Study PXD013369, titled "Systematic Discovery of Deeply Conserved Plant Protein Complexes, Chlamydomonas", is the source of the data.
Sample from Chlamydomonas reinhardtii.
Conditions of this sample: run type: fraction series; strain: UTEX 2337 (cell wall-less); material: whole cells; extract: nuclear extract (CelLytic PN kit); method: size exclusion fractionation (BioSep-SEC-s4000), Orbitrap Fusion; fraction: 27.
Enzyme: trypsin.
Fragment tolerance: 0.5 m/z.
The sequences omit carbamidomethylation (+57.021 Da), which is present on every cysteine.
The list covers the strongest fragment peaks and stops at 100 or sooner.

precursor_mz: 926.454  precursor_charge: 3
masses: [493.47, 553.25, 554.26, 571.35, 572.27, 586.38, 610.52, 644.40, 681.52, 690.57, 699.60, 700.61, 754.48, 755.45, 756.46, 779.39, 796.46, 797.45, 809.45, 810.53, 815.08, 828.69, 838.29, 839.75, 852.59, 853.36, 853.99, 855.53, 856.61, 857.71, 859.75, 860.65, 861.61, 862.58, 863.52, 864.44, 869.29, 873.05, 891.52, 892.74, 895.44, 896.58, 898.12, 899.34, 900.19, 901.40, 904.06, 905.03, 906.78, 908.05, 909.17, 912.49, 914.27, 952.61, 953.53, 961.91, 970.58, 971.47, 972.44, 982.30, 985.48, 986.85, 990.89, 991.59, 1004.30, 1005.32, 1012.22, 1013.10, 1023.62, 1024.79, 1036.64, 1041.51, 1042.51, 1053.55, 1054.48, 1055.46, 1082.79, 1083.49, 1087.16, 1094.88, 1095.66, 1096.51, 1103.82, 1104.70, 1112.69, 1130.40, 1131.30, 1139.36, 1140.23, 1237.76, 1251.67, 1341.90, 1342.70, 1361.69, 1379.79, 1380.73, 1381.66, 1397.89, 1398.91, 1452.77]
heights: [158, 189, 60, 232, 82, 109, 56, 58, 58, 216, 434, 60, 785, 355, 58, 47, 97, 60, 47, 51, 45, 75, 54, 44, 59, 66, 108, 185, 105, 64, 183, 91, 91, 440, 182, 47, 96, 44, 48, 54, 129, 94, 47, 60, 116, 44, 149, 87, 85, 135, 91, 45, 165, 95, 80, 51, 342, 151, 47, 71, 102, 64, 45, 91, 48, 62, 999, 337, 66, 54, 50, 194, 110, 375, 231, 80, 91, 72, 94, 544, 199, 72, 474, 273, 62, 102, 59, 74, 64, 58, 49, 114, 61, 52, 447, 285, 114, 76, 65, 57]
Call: SVGGAQAPGAGAEPTQPSTAADTPAPTAAAR via the M+1 peak (fairly confident, 90%)
PTMs: none; Elemental formula: C115H186N36O44; Cleavages seen: 12 of 30; From protein: Uncharacterized protein (CHLRE_06g280050v5, A0A2K3DPK1); Taxon: Chlamydomonas reinhardtii; Measured neutral mass: 2776.340 Da (M+1 peak); Residues the ladder does not order: S1-Q6, P8-A10, G11-E13, P14-T15, P17-T19, P24-A25, P26-R31
Assigned peaks: 1012.22 -> b23++, 754.48 -> y8+, 1103.82 -> y24++, 1379.79 -> b16+, 862.58 -> y18++, 699.60 -> y15++, 1053.55 -> b13+, 755.45 -> y8+ iso1, 970.58 -> y10+, 1380.73 -> b16+ iso1, 571.35 -> b7+, 1054.48 -> b13+ iso1, 690.57 -> b16++ or y15-H2O++, 1041.51 -> y11+, 553.25 -> b7-H2O+, 855.53 -> y9+, 971.47 -> y10+ iso1, 904.06 -> b21++, 1042.51 -> y11+ iso1, 586.38 -> y6+, 856.61 -> y9+ iso1, 796.46 -> b10+, 952.61 -> b22-H2O++ or y10-H2O+, 1087.16 -> b25-H2O++, 572.27 -> b7+ iso1, 1397.89 -> y15+, 1139.36 -> y25++, 1023.62 -> y11-H2O+, 1398.91 -> y15+ iso1, 1112.69 -> y12+, 797.45 -> b10+ iso1, 554.26 -> b7-H2O+ iso1, 1024.79 -> y11-H2O+ iso1, 1361.69 -> b16-H2O+, 1251.67 -> b15+, 779.39 -> b10-NH3+